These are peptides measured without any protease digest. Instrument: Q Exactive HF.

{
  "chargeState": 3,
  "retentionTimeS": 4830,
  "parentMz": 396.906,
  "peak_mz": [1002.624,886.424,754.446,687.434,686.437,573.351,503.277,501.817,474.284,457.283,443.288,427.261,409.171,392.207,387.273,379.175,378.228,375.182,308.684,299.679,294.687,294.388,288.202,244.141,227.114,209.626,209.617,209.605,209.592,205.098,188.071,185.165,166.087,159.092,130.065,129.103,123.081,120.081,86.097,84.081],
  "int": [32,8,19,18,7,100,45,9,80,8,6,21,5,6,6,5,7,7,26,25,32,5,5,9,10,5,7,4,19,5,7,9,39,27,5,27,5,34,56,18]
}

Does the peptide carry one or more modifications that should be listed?
The answer is no.

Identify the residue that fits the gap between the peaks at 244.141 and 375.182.
Gap: 131.041 | Match: methionine (M) | Residue mass: 131.040

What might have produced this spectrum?
SRMKLVLRW - confident, 99%

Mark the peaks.
205.098 y1; 474.284 y3; 573.351 y4; 686.437 y5; 244.141 b2; 375.182 b3; 503.277 b4; 308.684 b5++; 227.114 b2-NH3; 299.679 b5-H2O++; 84.081 imm. K-NH3; 86.097 imm. L/I; 159.092 imm. W

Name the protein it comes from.
Oxysterol-binding protein-related protein 5 (OSBPL5, Q9H0X9), residues 424 to 432.

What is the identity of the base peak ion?
m/z 573.351 is y4: the last 4 residues (VLRW), charge 1+.

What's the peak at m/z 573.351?
At m/z 573.351 the ion is y4, which denotes the last 4 residues (VLRW), charge 1+.